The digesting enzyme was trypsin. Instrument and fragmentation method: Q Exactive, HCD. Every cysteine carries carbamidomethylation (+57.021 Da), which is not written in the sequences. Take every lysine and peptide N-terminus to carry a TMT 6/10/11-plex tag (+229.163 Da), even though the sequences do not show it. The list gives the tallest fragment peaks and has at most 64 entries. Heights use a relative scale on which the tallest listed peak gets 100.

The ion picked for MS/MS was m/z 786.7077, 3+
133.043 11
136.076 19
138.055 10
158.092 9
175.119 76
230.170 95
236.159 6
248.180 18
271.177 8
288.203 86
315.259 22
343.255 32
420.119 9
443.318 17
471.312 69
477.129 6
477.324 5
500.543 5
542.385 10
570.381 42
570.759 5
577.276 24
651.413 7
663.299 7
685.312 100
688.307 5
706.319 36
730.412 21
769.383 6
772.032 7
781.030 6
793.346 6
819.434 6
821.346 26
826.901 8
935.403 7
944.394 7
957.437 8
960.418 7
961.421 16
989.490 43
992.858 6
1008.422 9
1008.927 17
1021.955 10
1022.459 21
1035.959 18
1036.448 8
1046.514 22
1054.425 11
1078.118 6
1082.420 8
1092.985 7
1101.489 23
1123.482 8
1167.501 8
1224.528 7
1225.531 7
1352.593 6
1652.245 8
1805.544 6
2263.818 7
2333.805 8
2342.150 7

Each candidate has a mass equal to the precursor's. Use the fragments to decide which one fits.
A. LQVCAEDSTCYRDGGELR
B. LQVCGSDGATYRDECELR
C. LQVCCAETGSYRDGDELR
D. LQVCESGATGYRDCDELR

B fits best.

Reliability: confident, 99%
Marked peaks:
- imm(C(cam)), 133.043
- imm(Y), 136.076
- y1-17, 158.092
- y1, 175.119
- tag ion, 230.170
- y2-17, 271.177
- y2, 288.203
- a1, 315.259
- b1, 343.255
- internal CGSD, 420.119
- a2, 443.318
- b2, 471.312
- a3, 542.385
- b3, 570.381
- y8^2+, 570.759
- y4, 577.276
- y11^2+, 685.312
- y5-18, 688.307
- y5, 706.319
- b4, 730.412
- b12^2+, 769.383
- parent-17^3+, 781.030
- y6, 821.346
- b13^2+, 826.901
- y16-18^2+, 935.403
- y16^2+, 944.394
- y7-17, 960.418
- b7, 989.490
- y17^2+, 1008.422
- y17^2+ iso1, 1008.927
- b16^2+, 1035.959
- b8, 1046.514
- y8-17, 1123.482
- y9-17, 1224.528
- y9-17 iso1, 1225.531
- y11-17, 1352.593